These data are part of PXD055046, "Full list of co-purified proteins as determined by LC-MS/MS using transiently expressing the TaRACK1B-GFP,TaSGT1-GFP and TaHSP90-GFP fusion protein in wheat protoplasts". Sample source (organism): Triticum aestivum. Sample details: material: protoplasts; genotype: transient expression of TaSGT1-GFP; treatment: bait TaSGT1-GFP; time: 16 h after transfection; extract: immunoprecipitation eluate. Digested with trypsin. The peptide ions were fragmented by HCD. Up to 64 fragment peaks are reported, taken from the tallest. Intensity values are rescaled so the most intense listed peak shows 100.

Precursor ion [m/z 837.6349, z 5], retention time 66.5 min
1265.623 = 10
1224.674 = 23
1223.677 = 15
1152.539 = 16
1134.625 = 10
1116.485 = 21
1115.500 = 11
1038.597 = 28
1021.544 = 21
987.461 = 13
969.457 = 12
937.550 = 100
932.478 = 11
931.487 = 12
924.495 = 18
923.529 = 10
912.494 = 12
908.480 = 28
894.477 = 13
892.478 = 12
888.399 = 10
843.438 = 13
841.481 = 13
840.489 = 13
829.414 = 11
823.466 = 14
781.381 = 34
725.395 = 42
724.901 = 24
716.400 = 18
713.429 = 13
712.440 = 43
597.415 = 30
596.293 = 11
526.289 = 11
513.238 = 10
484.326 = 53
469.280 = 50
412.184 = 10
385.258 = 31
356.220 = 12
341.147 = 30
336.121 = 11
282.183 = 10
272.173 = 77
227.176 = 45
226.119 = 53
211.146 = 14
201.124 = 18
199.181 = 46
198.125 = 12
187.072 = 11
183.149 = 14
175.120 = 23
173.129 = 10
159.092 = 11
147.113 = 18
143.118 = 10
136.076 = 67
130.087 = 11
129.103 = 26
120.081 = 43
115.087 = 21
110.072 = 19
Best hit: LLESTLTTAYDGLVAEAQHSYTVQGSPQGQTPQDIVIPR
Probability correct: 0.90
PTMs: none
Calculated monoisotopic mass: 4183.1073 Da
Intensity explained: 61%
Bond coverage: 14 of 38
Protein: VWFA domain-containing protein (CFC21_095037, A0A9R1LPB3)
Protein's organism: Triticum aestivum
Neutral mass: 4183.138 Da
Stretches of unproven order: S4-G12, L13-S26, P27-Q28, G29-Q30
Peak labels:
1265.623 = 10 <b12>
1224.674 = 23 <?>
1223.677 = 15 <y11>
1152.539 = 16 <?>
1134.625 = 10 <?>
1116.485 = 21 <?>
1115.500 = 11 <?>
1038.597 = 28 <y9>
1021.544 = 21 <?>
987.461 = 13 <?>
969.457 = 12 <?>
937.550 = 100 <y8>
932.478 = 11 <?>
931.487 = 12 <?>
924.495 = 18 <?>
923.529 = 10 <?>
912.494 = 12 <b9-18>
908.480 = 28 <?>
894.477 = 13 <?>
892.478 = 12 <?>
888.399 = 10 <?>
843.438 = 13 <?>
841.481 = 13 <b8-18>
840.489 = 13 <y7>
829.414 = 11 <?>
823.466 = 14 <y7-17>
781.381 = 34 <?>
725.395 = 42 <?>
724.901 = 24 <y13^2+>
716.400 = 18 <?>
713.429 = 13 <?>
712.440 = 43 <y6>
597.415 = 30 <y5>
596.293 = 11 <?>
526.289 = 11 <b5-18>
513.238 = 10 <?>
484.326 = 53 <y4>
469.280 = 50 <y8^2+>
412.184 = 10 <?>
385.258 = 31 <y3>
356.220 = 12 <b3>
341.147 = 30 <internal-PQD>
336.121 = 11 <internal-YDG>
282.183 = 10 <?>
272.173 = 77 <y2>
227.176 = 45 <b2>
226.119 = 53 <internal-PQ>
211.146 = 14 <internal-IP>
201.124 = 18 <internal-TV>
199.181 = 46 <a2>
198.125 = 12 <internal-PQ-28>
187.072 = 11 <?>
183.149 = 14 <internal-IP-28>
175.120 = 23 <y1>
173.129 = 10 <internal-TV-28>
159.092 = 11 <?>
147.113 = 18 <?>
143.118 = 10 <?>
136.076 = 67 <imm. Y>
130.087 = 11 <?>
129.103 = 26 <?>
120.081 = 43 <?>
115.087 = 21 <?>
110.072 = 19 <imm. H>